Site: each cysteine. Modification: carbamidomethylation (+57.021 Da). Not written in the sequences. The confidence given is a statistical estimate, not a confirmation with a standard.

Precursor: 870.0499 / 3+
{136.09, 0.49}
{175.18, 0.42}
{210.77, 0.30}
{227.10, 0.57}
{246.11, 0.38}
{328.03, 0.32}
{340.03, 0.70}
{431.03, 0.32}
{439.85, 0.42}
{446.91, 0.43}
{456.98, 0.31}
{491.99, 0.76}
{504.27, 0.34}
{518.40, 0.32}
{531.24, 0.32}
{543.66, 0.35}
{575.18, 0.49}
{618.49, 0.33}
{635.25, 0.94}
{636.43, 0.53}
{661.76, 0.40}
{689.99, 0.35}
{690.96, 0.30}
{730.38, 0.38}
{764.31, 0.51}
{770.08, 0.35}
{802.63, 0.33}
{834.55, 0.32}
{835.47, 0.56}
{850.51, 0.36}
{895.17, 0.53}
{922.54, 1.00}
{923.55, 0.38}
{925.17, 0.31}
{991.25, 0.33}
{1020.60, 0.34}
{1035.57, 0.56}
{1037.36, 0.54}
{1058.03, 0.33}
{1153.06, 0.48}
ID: TSCGS(+79.97)PCYAAPELVISAEPYEAR
Match confidence: 65%
Other possibilities: TS(+79.97)CGSPCYAAPELVISAEPYEAR [15%]; T(+79.97)SCGSPCYAAPELVISAEPYEAR [5%]
These differ only in where the modification sits.
Source protein: Fatty acyl-CoA synthetase and RNA processing-associated kinase 1 (FRK1, Q03002)
Protein's organism: Saccharomyces cerevisiae
Precursor neutral mass: 2607.128 Da
Peak assignments (top candidate):
175.18  y1 +R
246.11  y2 +A
635.25  y5 +PYE
764.31  y6 +E
835.47  y7 +A
922.54  y8 +S
1035.57  y9 +I
1037.36  b10-H3PO4
136.09  Y immonium
923.55  y8 13C

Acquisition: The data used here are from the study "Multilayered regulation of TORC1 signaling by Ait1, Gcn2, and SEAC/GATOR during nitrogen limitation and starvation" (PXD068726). This one is from Saccharomyces cerevisiae. Proteins were proteolysed with trypsin. Data were collected on Orbitrap Fusion Lumos. Expect fragment mass errors of up to 0.5 m/z.